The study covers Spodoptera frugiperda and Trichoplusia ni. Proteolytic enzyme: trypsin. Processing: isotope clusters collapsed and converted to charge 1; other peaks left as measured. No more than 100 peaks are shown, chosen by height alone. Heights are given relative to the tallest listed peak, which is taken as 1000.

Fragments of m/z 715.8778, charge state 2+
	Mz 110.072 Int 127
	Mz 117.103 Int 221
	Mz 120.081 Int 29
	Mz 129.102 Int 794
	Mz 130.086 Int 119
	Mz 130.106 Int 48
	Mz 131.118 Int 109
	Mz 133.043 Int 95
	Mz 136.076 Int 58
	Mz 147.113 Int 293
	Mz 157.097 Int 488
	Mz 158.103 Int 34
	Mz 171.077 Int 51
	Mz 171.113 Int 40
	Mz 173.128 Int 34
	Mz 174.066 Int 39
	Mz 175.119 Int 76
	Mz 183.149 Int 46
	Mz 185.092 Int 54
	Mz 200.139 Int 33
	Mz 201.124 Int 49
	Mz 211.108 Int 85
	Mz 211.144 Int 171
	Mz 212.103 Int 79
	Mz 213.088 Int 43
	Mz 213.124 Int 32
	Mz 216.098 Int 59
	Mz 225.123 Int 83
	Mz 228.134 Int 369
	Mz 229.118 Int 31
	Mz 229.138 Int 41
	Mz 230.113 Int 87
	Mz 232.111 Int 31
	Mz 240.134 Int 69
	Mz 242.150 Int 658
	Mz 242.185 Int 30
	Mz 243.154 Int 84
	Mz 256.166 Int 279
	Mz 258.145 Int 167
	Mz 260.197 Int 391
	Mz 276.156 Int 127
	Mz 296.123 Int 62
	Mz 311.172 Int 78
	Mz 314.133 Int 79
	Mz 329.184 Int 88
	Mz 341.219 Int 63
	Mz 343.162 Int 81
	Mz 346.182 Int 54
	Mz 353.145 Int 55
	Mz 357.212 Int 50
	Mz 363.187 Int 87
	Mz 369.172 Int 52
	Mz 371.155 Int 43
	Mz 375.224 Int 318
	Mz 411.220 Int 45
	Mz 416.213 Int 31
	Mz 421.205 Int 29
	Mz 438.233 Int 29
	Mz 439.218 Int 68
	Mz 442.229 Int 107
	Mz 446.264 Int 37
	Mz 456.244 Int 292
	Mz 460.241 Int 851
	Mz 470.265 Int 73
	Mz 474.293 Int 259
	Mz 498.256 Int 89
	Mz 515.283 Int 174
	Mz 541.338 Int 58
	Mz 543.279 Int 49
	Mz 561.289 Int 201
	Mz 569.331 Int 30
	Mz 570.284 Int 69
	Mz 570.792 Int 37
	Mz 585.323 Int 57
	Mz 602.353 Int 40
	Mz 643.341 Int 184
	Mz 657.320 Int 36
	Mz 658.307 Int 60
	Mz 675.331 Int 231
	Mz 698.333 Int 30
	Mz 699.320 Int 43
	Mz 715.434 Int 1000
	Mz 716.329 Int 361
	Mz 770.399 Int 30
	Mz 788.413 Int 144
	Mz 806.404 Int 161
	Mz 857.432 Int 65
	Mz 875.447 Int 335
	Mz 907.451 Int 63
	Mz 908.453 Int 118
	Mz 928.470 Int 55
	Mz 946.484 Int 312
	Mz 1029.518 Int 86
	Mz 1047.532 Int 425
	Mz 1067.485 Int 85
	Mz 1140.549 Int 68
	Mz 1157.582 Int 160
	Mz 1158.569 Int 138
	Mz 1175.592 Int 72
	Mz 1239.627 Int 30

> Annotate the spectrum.
a2 at 129.10, y1-NH3 at 130.09, a2 13C at 130.11, y1 at 147.11, b2 at 157.10, b2 13C at 158.10, int. SL-CO at 173.13, int. PS at 185.09, int. VQ-CO at 200.14, int. SL at 201.12, int. QT-H2O at 212.10, int. NT at 216.10, int. VQ at 228.13, int. VQ 13C at 229.14, int. QT at 230.11, b3 at 256.17, y2-H2O at 258.15, y2 at 276.16, int. PSE-H2O at 296.12, int. VQT-H2O at 311.17, int. PSE at 314.13, int. VQT at 329.18, y3 at 363.19, int. SLNT at 416.21, y4-H2O at 442.23, y4 at 460.24, y5-H2O at 543.28, y5 at 561.29, b7 at 643.34, y6-H2O at 657.32, y6-NH3 at 658.31, y6 at 675.33, y7-H2O at 770.40, y7 at 788.41, y8-H2O at 857.43, y8 at 875.45, y9-H2O at 928.47, y9 at 946.48, y10-H2O at 1029.52, y10 at 1047.53, y11-H2O at 1157.58, y11-NH3 at 1158.57, y11 at 1175.59

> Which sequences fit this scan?
GVVQTASLNTPSEK
Conf.: 99%
Other candidates: none found